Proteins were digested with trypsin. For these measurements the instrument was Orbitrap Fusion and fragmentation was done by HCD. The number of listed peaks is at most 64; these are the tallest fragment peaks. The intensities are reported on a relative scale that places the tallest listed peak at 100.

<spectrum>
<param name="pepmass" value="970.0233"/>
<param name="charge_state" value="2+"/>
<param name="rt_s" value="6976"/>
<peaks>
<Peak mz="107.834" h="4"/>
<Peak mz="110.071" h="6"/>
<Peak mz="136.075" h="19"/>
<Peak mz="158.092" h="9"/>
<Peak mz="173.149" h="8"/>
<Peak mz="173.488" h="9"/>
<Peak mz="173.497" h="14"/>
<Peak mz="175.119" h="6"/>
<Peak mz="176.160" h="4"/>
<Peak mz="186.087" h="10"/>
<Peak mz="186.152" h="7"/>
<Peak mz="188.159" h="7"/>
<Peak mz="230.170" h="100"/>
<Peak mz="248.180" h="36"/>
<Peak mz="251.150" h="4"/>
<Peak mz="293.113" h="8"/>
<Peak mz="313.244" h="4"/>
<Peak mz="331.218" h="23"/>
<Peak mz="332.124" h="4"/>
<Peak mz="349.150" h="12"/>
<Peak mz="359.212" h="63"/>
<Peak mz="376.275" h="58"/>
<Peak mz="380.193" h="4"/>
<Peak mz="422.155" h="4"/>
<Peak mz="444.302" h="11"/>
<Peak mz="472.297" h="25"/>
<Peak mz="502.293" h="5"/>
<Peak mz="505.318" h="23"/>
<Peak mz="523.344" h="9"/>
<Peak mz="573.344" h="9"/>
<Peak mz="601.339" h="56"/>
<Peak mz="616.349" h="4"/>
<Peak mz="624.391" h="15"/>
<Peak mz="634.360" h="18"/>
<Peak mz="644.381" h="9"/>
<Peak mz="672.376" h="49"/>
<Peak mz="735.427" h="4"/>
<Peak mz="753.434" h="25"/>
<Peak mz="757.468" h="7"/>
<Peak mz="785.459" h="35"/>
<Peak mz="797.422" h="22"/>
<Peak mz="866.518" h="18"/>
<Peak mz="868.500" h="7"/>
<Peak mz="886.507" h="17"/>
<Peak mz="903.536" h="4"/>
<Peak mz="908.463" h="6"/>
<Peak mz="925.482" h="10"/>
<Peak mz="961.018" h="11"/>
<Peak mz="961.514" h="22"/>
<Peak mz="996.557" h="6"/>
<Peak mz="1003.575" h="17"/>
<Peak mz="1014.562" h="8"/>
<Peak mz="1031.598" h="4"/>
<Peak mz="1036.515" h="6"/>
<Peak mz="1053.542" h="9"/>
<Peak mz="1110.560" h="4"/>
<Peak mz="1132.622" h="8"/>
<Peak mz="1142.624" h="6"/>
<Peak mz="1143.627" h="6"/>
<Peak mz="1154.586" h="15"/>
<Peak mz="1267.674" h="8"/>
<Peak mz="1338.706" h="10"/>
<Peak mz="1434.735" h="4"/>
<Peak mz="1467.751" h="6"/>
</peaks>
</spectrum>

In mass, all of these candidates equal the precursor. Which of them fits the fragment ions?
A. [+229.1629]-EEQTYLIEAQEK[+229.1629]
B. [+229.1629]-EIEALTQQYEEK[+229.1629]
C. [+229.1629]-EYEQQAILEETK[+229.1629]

Answer: B
Ion matches (b and y): 4 for A, 19 for B and 2 for C.

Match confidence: 0.99
What each peak is:
376.275	y1
505.318	y2
634.360	y3
797.422	y4
925.482	y5
1053.542	y6
1154.586	y7
1267.674	y8
1338.706	y9
1467.751	y10
359.212	b1
472.297	b2
601.339	b3
672.376	b4
785.459	b5
886.507	b6
1014.562	b7
1142.624	b8
1434.735	b10
616.349	y3-18
908.463	y5-17
1036.515	y6-17
868.500	b6-18
996.557	b7-18
331.218	a1
444.302	a2
573.344	a3
644.381	a4
757.468	a5
961.018	precursor-18^2
961.514	precursor-17^2
293.113	int(YE)
422.155	int(YEE)
136.075	Y immonium
230.170	tag ion
1143.627	b8+i